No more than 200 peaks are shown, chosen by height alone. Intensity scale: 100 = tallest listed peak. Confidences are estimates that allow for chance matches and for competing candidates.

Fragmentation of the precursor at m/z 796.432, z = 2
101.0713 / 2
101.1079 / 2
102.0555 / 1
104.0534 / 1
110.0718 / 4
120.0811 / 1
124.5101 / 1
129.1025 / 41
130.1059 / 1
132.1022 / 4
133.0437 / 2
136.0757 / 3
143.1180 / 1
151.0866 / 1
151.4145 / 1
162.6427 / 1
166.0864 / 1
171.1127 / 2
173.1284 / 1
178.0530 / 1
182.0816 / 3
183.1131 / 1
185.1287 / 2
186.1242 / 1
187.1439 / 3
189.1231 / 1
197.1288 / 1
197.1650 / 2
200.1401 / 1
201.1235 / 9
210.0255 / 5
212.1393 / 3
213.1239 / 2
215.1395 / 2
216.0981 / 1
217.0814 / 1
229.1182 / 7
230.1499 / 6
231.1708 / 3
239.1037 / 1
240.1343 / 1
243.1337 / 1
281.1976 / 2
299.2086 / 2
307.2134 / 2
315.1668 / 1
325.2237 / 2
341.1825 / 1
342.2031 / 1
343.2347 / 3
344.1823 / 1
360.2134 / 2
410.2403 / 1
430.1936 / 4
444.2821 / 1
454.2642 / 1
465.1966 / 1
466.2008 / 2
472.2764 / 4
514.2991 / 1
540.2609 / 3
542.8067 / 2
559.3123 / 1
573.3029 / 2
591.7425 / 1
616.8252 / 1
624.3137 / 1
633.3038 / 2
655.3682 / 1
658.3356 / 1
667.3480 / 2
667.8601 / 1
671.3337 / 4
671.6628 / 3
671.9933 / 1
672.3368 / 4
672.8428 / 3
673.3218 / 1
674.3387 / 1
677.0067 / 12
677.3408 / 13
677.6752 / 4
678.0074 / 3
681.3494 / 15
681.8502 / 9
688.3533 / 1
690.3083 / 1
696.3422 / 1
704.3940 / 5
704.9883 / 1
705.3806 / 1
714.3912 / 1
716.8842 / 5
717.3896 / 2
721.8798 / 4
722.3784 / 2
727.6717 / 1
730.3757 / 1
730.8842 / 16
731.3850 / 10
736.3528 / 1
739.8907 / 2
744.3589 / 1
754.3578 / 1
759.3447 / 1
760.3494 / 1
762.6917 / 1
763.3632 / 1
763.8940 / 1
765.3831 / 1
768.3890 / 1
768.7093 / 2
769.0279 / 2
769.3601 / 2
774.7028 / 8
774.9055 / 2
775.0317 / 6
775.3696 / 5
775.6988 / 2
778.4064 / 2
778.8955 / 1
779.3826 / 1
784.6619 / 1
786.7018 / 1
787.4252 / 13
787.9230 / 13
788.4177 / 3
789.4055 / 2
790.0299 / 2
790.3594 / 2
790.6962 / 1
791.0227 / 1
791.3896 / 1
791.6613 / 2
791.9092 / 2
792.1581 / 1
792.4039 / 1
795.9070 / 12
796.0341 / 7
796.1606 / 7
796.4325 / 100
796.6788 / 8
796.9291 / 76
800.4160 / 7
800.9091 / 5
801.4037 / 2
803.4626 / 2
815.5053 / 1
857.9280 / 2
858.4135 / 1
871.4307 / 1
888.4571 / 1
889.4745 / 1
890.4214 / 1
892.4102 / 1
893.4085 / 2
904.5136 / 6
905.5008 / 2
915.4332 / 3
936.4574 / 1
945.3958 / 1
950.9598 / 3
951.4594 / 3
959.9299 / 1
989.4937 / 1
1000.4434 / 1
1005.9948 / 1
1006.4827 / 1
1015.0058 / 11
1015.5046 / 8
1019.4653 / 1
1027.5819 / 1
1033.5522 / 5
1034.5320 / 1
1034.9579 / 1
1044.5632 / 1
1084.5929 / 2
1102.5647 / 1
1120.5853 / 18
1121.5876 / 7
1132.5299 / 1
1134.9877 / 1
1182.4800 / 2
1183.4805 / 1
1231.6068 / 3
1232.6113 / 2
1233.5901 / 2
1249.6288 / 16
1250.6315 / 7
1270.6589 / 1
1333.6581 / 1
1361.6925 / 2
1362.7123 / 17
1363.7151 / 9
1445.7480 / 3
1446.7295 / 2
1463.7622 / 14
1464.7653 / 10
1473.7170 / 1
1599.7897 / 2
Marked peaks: 132.1022 y1; 231.1708 y2; 360.2134 y3; 704.3940 y6; 803.4626 y7; 904.5136 y8; 1033.5522 y9; 1120.5853 y10; 1249.6288 y11; 1362.7123 y12; 1463.7622 y13; 230.1499 b2; 343.2347 b3; 472.2764 b4; 559.3123 b5; 688.3533 b6; 789.4055 b7; 1044.5632 b9; 616.8252 b11++; 1361.6925 b12; 681.3494 b12++; 730.8842 b13++; 342.2031 y3-H2O; 1231.6068 y11-H2O; 1445.7480 y13-H2O; 1446.7295 y13-NH3; 212.1393 b2-H2O; 213.1239 b2-NH3; 325.2237 b3-H2O; 454.2642 b4-H2O; 721.8798 b13-H2O++; 101.1079 a1; 444.2821 a4; 787.4252 precursor-H2O++; 796.4325 precursor++; 173.1284 internal TV-CO; 183.1131 internal TV-H2O; 187.1439 internal TI-CO; 197.1288 internal TI-H2O; 201.1235 internal TV; 215.1395 internal TI; 217.0814 internal ES; 229.1182 internal EV; 243.1337 internal IE; 344.1823 internal TIE; 102.0555 Imm-E; 681.8502 b12++ isotope; 722.3784 b13-H2O++ isotope; 731.3850 b13++ isotope; 787.9230 precursor-H2O++ isotope; 788.4177 precursor-H2O++ 2nd isotope; 796.9291 precursor++ isotope; 1121.5876 y10 isotope; 1232.6113 y11-H2O isotope; 1250.6315 y11 isotope; 1363.7151 y12 isotope; 1464.7653 y13 isotope
Putative peptide: KTIESETVRTSEVL
Reliability: high, 99%
Calculated monoisotopic mass: 1590.8465 Da; Organism: Homo sapiens; Precursor neutral mass: 1590.849 Da; Order taken from the database: T10-S11

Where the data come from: The biological material was derived from Homo sapiens. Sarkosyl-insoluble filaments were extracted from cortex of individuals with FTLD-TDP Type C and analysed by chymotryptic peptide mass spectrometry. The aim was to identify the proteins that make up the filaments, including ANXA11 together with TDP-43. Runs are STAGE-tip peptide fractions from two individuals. Recorded for this sample: material: prefrontal cortex, sarkosyl-insoluble filament extract; clinical group: FTLD-TDP type C; extract: sarkosyl-insoluble, chymotrypsin digest; fraction: 1. Proteolysis was carried out with chymotrypsin. The spectra come from Q Exactive Plus, and fragmentation was by HCD.